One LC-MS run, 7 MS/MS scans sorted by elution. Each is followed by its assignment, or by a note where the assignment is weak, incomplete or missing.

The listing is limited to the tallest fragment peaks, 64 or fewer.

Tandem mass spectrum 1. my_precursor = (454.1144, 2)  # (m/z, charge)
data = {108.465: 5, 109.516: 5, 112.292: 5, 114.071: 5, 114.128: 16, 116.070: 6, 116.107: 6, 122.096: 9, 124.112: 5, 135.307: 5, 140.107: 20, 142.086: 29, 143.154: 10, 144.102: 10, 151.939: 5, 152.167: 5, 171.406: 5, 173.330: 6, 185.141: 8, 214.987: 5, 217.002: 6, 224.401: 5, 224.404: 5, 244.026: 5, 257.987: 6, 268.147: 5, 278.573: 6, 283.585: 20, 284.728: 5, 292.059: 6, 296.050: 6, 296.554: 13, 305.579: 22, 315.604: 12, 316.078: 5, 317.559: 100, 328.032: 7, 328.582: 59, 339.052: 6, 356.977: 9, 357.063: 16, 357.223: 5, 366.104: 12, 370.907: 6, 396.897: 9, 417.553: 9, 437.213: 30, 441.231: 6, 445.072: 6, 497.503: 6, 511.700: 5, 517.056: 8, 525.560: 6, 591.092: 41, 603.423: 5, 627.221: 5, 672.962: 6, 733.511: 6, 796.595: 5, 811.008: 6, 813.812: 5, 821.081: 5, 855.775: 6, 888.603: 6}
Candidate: not identified

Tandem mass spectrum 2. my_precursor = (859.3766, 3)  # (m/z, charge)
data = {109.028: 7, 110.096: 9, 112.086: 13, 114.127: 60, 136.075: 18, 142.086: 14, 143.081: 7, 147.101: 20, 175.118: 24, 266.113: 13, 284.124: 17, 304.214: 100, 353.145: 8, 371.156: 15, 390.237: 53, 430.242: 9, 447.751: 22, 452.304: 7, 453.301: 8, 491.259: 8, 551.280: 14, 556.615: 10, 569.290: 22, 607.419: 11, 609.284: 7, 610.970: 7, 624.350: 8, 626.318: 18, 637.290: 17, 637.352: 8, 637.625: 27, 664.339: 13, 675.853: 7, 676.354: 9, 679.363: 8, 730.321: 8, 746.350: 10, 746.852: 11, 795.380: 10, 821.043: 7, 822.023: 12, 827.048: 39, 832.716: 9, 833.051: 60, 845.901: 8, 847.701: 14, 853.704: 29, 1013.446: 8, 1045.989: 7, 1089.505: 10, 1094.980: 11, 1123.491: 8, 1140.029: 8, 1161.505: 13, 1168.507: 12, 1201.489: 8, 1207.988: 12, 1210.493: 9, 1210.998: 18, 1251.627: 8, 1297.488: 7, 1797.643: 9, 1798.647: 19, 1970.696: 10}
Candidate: (ac)-ASTSY(ph)DYC(cam)RVPMEDGDK(tmtpro)R
Certainty: long shot
Lower-ranked matches: (ac)-ASTSYDY(ph)C(cam)RVPMEDGDK(tmtpro)R (long shot); (ac)-AST(ph)SYDYC(cam)RVPMEDGDK(tmtpro)R (long shot); (ac)-AS(ph)TSYDYC(cam)RVPMEDGDK(tmtpro)R (long shot)
Peak labels, assuming the first: 112.086 Imm-R-NH3, 136.075 Imm-Y, 175.118 y1+, 284.124 b3-H2O+, 304.214 y2++, 371.156 b4-H2O+, 390.237 y4++, 447.751 y5++, 607.419 y2+, 626.318 y8++, 675.853 y9++, 676.354 y9++ isotope, 853.704 parent-NH3+++, 1251.627 y8+, 1797.643 b14+, 1798.647 b14+ isotope

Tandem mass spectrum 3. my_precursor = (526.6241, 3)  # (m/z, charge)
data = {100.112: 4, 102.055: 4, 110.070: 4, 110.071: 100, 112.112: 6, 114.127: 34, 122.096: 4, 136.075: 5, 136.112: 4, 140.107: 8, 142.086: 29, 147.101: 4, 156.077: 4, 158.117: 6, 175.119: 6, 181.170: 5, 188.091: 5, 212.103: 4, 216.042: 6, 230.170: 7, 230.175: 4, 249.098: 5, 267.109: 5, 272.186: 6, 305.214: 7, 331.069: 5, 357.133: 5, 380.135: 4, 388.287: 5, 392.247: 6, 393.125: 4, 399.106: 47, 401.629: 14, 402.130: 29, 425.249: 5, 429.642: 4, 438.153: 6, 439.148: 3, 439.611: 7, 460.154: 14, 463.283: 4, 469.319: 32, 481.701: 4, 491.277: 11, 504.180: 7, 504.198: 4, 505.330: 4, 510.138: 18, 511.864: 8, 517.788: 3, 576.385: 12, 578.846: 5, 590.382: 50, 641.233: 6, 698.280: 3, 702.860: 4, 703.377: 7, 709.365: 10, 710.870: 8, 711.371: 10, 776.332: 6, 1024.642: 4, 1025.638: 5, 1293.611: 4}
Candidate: (tmtpro)-SLK(tmtpro)LEHY(ph)
Certainty: long shot
Lower-ranked matches: none
Peak labels: 102.055 Imm-E, 110.071 Imm-H, 136.075 Imm-Y, 216.042 Imm-Y(ph), 249.098 internal EH-H2O, 267.109 internal EH, 305.214 intact tag, 392.247 b1+, 399.106 y2+, 469.319 b3++, 505.330 b2+, 510.138 y3-H2O+, 590.382 b5++, 641.233 y4+

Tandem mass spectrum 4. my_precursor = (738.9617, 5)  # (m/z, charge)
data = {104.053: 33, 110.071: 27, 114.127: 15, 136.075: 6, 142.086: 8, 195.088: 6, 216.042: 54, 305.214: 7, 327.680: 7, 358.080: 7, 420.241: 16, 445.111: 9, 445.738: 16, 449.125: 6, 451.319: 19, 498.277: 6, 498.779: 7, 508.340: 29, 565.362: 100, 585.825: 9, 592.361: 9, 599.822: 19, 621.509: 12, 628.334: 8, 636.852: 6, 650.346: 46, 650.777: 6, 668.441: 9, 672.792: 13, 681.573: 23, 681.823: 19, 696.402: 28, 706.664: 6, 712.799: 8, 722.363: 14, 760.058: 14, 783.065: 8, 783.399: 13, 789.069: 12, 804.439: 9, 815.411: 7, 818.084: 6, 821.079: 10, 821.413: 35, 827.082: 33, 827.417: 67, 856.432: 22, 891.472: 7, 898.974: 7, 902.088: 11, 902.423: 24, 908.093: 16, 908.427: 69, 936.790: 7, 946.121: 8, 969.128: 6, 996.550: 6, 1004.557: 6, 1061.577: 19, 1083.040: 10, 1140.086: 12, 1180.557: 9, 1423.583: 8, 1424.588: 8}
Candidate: (tmtpro)-SVTPDSLGHTPPARGEEELSNY(ph)IC(cam)MGGK(tmtpro)
Certainty: very likely
Lower-ranked matches: none
Peak labels: 104.053 Imm-M, 110.071 Imm-H, 136.075 Imm-Y, 195.088 internal GH, 216.042 Imm-Y(ph), 305.214 intact tag, 358.080 internal NY(ph), 445.111 internal SNY(ph), 451.319 y1+, 508.340 y2+, 565.362 y3+, 592.361 b3+, 599.822 b9++, 650.346 b10++, 696.402 y4+, 722.363 b18+++, 760.058 b19+++, 789.069 b20+++, 804.439 b5+, 827.082 b21+++, 827.417 b21+++ isotope, 856.432 y5+, 891.472 b6+, 908.093 b22+++, 1004.557 b7+, 1061.577 b8+, 1083.040 b18++

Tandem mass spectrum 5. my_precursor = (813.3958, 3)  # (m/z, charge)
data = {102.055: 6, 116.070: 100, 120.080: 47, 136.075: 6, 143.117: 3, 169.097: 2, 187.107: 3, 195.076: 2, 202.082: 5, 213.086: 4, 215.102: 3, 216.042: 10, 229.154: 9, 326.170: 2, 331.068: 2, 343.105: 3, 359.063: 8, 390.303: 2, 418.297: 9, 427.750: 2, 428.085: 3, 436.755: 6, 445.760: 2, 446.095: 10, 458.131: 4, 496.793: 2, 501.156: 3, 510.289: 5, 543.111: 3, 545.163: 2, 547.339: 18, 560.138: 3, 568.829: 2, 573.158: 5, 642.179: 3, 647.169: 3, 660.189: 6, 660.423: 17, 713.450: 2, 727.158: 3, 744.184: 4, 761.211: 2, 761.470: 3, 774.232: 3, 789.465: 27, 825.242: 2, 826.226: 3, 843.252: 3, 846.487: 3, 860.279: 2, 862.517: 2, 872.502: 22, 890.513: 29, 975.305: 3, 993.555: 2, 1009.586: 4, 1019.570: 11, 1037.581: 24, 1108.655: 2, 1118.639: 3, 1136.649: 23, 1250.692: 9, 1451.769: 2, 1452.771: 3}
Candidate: (tmtpro)-LELETFVNSNSDY(ph)VDVLP
Certainty: very likely
Lower-ranked matches: (tmtpro)-LELETFVNSNS(ph)DYVDVLP (long shot)
Peak labels, assuming the first: 102.055 Imm-E, 116.070 y1+, 120.080 Imm-F, 136.075 Imm-Y, 187.107 internal VD-CO, 202.082 internal NS, 215.102 internal VD, 216.042 Imm-Y(ph), 229.154 y2+, 331.068 internal DY(ph)-CO, 343.105 internal Y(ph)V, 359.063 internal DY(ph), 390.303 a1+, 418.297 b1+, 428.085 internal SDY(ph)-H2O, 446.095 internal SDY(ph), 458.131 internal DY(ph)V, 545.163 internal SDY(ph)V, 547.339 b2+, 560.138 internal NSDY(ph), 573.158 internal DY(ph)VD, 660.423 b3+, 761.470 a4+, 789.465 b4+, 862.517 a5+, 872.502 b5-H2O+, 890.513 b5+, 1009.586 a6+, 1019.570 b6-H2O+, 1037.581 b6+, 1108.655 a7+, 1118.639 b7-H2O+, 1136.649 b7+, 1250.692 b8+, 1451.769 b10+, 1452.771 b10+ isotope

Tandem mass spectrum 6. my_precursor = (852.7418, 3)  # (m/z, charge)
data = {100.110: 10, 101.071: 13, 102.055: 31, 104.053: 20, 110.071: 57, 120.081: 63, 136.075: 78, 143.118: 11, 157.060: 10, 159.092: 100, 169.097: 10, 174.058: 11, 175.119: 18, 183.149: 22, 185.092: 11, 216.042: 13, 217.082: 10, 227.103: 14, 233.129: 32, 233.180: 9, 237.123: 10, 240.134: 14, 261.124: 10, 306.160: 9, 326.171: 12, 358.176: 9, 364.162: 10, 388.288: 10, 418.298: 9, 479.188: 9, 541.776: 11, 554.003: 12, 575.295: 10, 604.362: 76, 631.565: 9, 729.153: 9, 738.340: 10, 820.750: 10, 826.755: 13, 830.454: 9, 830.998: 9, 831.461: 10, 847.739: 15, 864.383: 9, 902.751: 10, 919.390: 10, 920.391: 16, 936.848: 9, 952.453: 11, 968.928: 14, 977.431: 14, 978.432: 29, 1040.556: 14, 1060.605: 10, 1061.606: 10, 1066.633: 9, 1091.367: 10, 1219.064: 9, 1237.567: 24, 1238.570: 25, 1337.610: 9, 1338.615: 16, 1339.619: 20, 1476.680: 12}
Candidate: (tmtpro)-IADPEHDHTGFLTEY(ph)VATR
Certainty: very likely
Lower-ranked matches: none
Peak labels: 102.055 Imm-E, 110.071 Imm-H, 120.081 Imm-F, 136.075 Imm-Y, 175.119 y1+, 216.042 Imm-Y(ph), 364.162 internal PEH, 418.298 b1+, 479.188 internal DPEH, 541.776 b7++, 604.362 b3+, 830.454 b5+, 831.461 b5+ isotope, 919.390 y7+, 1337.610 y11+

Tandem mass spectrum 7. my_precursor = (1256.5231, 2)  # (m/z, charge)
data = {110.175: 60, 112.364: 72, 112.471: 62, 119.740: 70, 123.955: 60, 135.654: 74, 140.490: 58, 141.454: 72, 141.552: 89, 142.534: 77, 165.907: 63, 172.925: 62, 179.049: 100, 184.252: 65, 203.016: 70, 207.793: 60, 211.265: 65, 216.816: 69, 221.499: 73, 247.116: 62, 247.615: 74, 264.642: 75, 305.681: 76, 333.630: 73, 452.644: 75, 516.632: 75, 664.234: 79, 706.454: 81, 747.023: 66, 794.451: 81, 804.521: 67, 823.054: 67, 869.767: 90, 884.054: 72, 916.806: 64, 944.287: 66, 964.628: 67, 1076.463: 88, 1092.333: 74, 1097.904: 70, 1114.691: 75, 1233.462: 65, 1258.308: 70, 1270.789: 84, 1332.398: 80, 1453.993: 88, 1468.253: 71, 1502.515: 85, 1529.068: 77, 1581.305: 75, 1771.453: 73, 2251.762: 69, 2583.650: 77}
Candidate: (tmtpro)-VGWFPANY(ph)VEEDYSEYC(cam)
Certainty: toss-up
Lower-ranked matches: (tmtpro)-VGWFPANYVEEDYSEY(ph)C(cam) (long shot)
Peak labels, assuming the first: 179.049 y1+, 794.451 b4+

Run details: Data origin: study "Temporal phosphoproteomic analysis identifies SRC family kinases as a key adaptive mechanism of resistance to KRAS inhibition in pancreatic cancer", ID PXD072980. Biological source: Homo sapiens. Sample conditions: strain: Panc 04.03; material: pancreatic cancer cells. Digestion was done with trypsin. Note that the data were acquired on Orbitrap Exploris 480 with HCD fragmentation.